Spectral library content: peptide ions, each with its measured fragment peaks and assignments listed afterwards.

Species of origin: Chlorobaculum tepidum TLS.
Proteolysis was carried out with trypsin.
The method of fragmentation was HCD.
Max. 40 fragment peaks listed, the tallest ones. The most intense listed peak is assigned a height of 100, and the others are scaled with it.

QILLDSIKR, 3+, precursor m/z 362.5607
183.1128 <4> "int. SI-H2O",
187.1441 <5>,
196.1443 <64>,
197.1283 <73>,
199.1803 <42> "int. IL-CO",
201.1231 <9> "int. SI",
202.0528 <7>,
214.1550 <16> "a2",
219.0797 <9>,
224.1392 <37> "b2-H2O",
225.1236 <6> "b2-NH3",
227.1752 <9> "int. IL",
229.1181 <8> "int. LD",
246.0876 <4>,
252.1685 <24> "y4^2",
285.2035 <4> "y2-H2O",
286.1872 <17> "y2-NH3",
288.0287 <4>,
300.6773 <5> "y5-H2O^2",
303.2139 <59> "y2",
309.6819 <21> "y5^2",
316.1502 <6> "int. LDS",
337.2234 <36> "b3-H2O",
366.2246 <16> "y6^2",
395.1667 <4>,
416.2980 <21> "y3",
422.7664 <5> "y7^2",
450.3071 <5> "b4-H2O",
485.3186 <5> "y4-H2O",
486.3038 <5> "y4-NH3",
495.3395 <4>,
503.3300 <76> "y4",
565.3357 <11> "b5-H2O",
588.3400 <4>,
594.4086 <6>,
600.3464 <12> "y5-H2O",
601.3333 <7> "y5-NH3",
618.3566 <100> "y5",
622.4021 <5>,
731.4401 <30> "y6"
Match confidence: near certain

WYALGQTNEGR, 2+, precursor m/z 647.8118
186.0586 <4>,
187.1441 <10>,
232.1402 <9> "y2",
250.1227 <8>,
260.1056 <5>,
266.8955 <5>,
288.2021 <6>,
305.1284 <27>,
322.1550 <58> "a2",
333.1227 <12>,
350.1498 <29> "b2",
368.1552 <10>,
376.1652 <13>,
404.1621 <7>,
417.2101 <6>,
421.1869 <21> "b3",
487.1955 <5>,
487.2481 <5>,
500.2005 <6>,
551.2472 <7>,
576.2726 <13> "y5",
586.3184 <8>,
638.0720 <6>,
650.3157 <6>,
686.3926 <9>,
704.3326 <7> "y6",
761.3535 <69> "y7",
788.2822 <7>,
813.3475 <6>,
874.4373 <52> "y8",
945.4738 <100> "y9",
1001.8871 <8>,
1108.5380 <34> "y10"
Match confidence: near certain

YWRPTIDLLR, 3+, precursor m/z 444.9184
183.1489 <6>,
191.0811 <11>,
199.1075 <6> "int. PT",
201.1228 <3> "int. ID-CO",
211.1437 <5>,
225.0429 <4>,
229.1178 <4> "int. ID",
233.1278 <3>,
233.1644 <3>,
271.1763 <6> "y2-NH3",
288.2026 <9> "y2",
309.1338 <4>,
322.1551 <4> "a2",
326.1609 <13>,
341.0178 <5>,
343.1875 <8> "int. WR",
344.1602 <17>,
359.0021 <3>,
359.0283 <100>,
365.1937 <3>,
401.2871 <24> "y3",
427.2211 <3> "int. PTID",
429.0884 <7>,
443.2608 <3>,
492.3033 <17> "y8^2",
506.2525 <5> "b3",
516.3137 <27> "y4",
558.3043 <3>,
576.3358 <4> "y9-H2O^2",
583.3214 <5>,
585.3430 <44> "y9^2",
629.3972 <10> "y5",
676.3564 <7> "a5",
686.3386 <4> "b5-H2O",
704.3510 <10> "b5",
769.3984 <13>,
809.4888 <3> "y7-H2O",
827.4987 <20> "y7",
882.4838 <4>,
995.5672 <3>
Match confidence: near certain

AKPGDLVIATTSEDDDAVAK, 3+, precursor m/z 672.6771
187.1441 <23>,
189.0868 <16> "int. TS",
200.1391 <43> "b2",
217.0818 <12> "int. SE",
218.1497 <46> "y2",
270.1082 <66> "int. PGD",
317.2187 <23> "y3",
355.1976 <24>,
383.1926 <72> "int. PGDL",
388.2556 <20> "y4",
401.1676 <11> "int. DDAV",
417.1252 <17> "int. DDDA",
454.2661 <25>,
457.1210 <14>,
464.2513 <12>,
482.2609 <82> "int. PGDLV",
503.2821 <15> "y5",
582.3250 <16> "b6",
595.3446 <27> "int. PGDLVI",
610.3574 <12>,
615.1883 <16>,
618.3078 <26> "y6",
633.2016 <14>,
666.3813 <26>,
681.3932 <71> "b7",
733.3358 <67> "y7",
735.3285 <12>,
749.4189 <13>,
794.4769 <32> "b8",
862.3778 <51> "y8",
865.5120 <26> "b9",
948.5496 <14> "b10-H2O",
949.4108 <100> "y9",
966.5612 <12> "b10",
1050.4580 <42> "y10",
1115.4824 <13>,
1151.4996 <22> "y11",
1204.5294 <12> "y12-H2O",
1222.5396 <16> "y12",
1317.6161 <11> "y13-H2O"
Match confidence: near certain